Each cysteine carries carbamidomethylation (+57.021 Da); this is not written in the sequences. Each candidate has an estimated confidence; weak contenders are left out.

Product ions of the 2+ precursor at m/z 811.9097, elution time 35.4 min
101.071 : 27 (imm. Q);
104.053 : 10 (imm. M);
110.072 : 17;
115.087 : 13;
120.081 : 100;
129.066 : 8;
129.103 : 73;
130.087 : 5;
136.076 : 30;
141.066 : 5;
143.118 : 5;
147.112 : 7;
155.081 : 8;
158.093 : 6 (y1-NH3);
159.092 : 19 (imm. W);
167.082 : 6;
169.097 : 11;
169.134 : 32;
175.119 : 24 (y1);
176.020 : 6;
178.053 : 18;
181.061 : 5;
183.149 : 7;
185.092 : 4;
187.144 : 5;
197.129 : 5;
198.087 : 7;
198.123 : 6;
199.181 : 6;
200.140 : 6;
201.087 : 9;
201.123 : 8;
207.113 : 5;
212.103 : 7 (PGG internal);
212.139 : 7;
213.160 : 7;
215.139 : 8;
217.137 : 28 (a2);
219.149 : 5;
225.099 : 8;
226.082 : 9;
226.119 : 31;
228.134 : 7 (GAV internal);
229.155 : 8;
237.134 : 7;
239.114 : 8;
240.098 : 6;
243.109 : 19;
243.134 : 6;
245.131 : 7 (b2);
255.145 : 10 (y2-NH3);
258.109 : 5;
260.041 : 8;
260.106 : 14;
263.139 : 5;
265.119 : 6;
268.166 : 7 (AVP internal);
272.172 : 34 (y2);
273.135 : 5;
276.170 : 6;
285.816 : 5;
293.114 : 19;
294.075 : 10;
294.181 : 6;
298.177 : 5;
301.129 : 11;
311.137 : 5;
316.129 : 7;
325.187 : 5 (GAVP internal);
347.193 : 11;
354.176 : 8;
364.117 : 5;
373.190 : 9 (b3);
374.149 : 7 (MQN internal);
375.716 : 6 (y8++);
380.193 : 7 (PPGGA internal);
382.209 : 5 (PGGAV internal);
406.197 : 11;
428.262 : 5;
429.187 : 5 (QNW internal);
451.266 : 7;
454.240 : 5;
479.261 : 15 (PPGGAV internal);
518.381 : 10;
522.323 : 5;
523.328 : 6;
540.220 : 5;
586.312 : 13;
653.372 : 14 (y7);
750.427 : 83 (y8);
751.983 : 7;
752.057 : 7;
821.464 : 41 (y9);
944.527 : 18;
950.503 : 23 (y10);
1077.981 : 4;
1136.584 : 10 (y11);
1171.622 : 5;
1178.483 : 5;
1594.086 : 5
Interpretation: IMQNWEAPPGGAVPR
Certainty: confident
Formula: C72H111N21O20S
Calculated mass: 1621.8035 Da
Bond coverage: 9 of 14

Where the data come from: Sample from Macrostomum lignano. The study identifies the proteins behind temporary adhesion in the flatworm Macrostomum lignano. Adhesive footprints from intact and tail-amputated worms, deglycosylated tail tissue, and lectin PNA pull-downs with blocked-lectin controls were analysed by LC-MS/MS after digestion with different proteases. The sample: strain: DV1. The protease used was trypsin. Spectra were recorded on Q Exactive using HCD fragmentation.